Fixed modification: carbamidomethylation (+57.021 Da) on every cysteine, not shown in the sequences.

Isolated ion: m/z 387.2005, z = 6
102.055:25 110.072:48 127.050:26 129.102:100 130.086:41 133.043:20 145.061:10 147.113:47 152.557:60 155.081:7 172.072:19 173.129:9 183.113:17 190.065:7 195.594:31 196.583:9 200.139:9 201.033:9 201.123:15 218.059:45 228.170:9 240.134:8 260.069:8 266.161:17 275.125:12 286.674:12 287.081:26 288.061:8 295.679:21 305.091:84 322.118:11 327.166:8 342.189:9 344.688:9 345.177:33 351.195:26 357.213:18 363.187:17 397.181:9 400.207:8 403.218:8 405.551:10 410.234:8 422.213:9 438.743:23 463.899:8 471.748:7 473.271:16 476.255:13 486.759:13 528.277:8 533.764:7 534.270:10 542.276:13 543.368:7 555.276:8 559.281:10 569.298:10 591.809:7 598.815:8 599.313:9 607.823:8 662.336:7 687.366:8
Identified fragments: 147.113 = y1, 363.187 = y3, 295.679 = y5++, 607.823 = y12++, 405.551 = y12+++, 218.059 = b2, 305.091 = b3, 129.102 = y1-H2O, 130.086 = y1-NH3, 345.177 = y3-H2O, 473.271 = y4-H2O, 286.674 = y5-H2O++, 351.195 = y6-H2O++, 598.815 = y12-H2O++, 599.313 = y12-NH3++, 287.081 = b3-H2O, 133.043 = a1, 190.065 = a2, 127.050 = internal GS-H2O, 145.061 = internal GS, 155.081 = internal PG, 172.072 = internal GN, 173.129 = internal SL-CO, 183.113 = internal SL-H2O, 201.123 = internal SL, 228.170 = internal VK, 266.161 = internal HK, 275.125 = internal HH, 357.213 = internal EVK, 397.181 = internal PGGGQ, 403.218 = internal HHK, 422.213 = internal GNIH, 102.055 = imm(E), 110.072 = imm(H)
Sequence: CGSLGNIHHKPGGGQVEVKSEK (fairly high, 90%)
Modifications: only the fixed ones; Mass error: -0.2 ppm; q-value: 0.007; Protein match: Microtubule-associated protein tau (MAPT, P10636); Residues whose order the peaks leave open: C1-G2, L4-K10, P11-E17, V18-K19, S20-E21

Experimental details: Source organism: Homo sapiens. Conditions of this sample: material: recombinant tau 0N4R protein; genotype: wild type tau; treatment: PKA then SAPK4 phosphorylation. Digest: trypsin. For these measurements the instrument was Q Exactive.